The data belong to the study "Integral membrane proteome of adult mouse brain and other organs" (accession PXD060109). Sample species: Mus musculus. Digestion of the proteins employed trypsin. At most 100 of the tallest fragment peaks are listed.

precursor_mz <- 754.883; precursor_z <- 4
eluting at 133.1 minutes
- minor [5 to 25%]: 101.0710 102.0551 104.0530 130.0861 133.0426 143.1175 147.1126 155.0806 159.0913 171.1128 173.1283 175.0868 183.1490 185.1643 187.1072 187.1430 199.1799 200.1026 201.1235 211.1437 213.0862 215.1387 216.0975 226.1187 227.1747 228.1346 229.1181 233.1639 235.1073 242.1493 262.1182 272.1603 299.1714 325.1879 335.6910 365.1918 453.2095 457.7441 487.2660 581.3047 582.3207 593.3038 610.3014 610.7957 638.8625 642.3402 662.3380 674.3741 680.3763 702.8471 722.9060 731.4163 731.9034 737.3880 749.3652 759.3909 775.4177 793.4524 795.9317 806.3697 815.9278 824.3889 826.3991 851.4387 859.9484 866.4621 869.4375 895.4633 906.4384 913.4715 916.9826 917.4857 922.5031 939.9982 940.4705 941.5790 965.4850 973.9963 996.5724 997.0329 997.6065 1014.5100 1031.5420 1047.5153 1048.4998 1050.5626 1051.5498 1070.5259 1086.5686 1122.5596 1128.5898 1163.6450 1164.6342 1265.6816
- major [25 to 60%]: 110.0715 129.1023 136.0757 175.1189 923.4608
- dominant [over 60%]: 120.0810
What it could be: {"VQHDLSSGVFNNQENAIIQEIVKYDR": 0.99}
Mods: none; Calculated monoisotopic mass: 3015.5050 Da; Explained intensity: 52%; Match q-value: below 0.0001; Source protein: Potassium/sodium hyperpolarization-activated cyclic nucleotide-gated channel 2 (Hcn2, O88703); Residues: 647-672; Organism: Mus musculus; Observed mass: 3015.503 Da
Fragment assignments: 175.1189 -> y1, 453.2095 -> y3, 581.3047 -> y4, 680.3763 -> y5, 793.4524 -> y6, 922.5031 -> y7, 1050.5626 -> y8, 1163.6450 -> y9, 582.3207 -> y9++, 638.8625 -> y10++, 674.3741 -> y11++, 731.4163 -> y12++, 795.9317 -> y13++, 859.9484 -> y14++, 916.9826 -> y15++, 973.9963 -> y16++, 1047.5153 -> y17++, 228.1346 -> b2, 365.1918 -> b3, 593.3038 -> b5, 824.3889 -> b8, 923.4608 -> b9, 1070.5259 -> b10, 722.9060 -> y12-NH3++, 851.4387 -> y14-NH3++, 965.4850 -> y16-NH3++, 662.3380 -> b6-H2O, 749.3652 -> b7-H2O, 806.3697 -> b8-H2O, 906.4384 -> b9-NH3, 895.4633 -> a9, 173.1283 -> int. LS-CO, 199.1799 -> int. II-CO, 201.1235 -> int. LS, 227.1747 -> int. II, 229.1181 -> int. DL, 242.1493 -> int. IQ, 262.1182 -> int. FN, 299.1714 -> int. NAI, 101.0710 -> imm(Q), 102.0551 -> imm(E), 110.0715 -> imm(H), 120.0810 -> imm(F), 136.0757 -> imm(Y), 917.4857 -> y15++ isotope